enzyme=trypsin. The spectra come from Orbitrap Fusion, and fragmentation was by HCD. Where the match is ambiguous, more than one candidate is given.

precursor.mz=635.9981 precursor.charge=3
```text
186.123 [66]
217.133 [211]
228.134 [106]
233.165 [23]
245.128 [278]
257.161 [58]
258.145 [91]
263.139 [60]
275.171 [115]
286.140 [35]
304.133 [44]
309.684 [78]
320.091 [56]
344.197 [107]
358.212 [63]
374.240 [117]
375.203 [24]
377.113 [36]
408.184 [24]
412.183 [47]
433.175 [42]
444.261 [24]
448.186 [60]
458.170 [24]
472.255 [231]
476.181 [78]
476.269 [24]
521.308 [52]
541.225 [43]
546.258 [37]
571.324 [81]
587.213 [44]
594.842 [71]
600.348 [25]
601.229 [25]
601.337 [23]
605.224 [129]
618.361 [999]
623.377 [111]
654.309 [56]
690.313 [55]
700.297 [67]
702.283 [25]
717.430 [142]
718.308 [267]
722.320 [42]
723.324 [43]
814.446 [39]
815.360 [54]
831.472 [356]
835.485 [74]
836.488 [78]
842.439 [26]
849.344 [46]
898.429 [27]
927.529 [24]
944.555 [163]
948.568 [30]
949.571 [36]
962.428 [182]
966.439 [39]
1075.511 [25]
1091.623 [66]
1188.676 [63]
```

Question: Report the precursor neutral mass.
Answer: With 1.00728 as the proton mass, (m/z − 1.00728) × 3 = 1904.972 Da.

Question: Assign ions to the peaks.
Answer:
y2+ +QK 275.171
y3+ +V 374.240
y4+ +F 521.308
y5+ +P 618.361
y5++ 309.684
y6+ +V 717.430
y7+ +N 831.472
y8+ +I 944.555
y9+ +F 1091.623
y10+ +P 1188.676
y10++ 594.842
b3+ +GDM[Oxidation] 320.091
b4+ +G 377.113
b5+ +V 476.181
b6+ +E 605.224
b7+ +I 718.308
b8+ +P 815.360
b9+ +F 962.428
b10+ +I 1075.511
y2-H2O+ 257.161
y2-NH3+ 258.145
y5-NH3+ 601.337
y7-NH3+ 814.446
y8-NH3+ 927.529
b5-CH4SO+ 412.183
b5-H2O+ 458.170
b6-CH4SO+ 541.225
b6-H2O+ 587.213
b7-CH4SO+ 654.309
b7-H2O+ 700.297
b9-CH4SO+ 898.429
a5+ 448.186
a7+ 690.313
PF-CO internal 217.133
IN internal 228.134
PF internal 245.128
GVE internal 286.140
M[Oxidation]GV internal 304.133
VPF internal 344.197
IPF internal 358.212
FIN internal 375.203
M[Oxidation]GVE internal 433.175
PFIN internal 472.255
PFINV internal 571.324

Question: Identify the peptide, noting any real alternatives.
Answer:
1) GDM[Oxidation]GVEIPFINVPFVQK - confident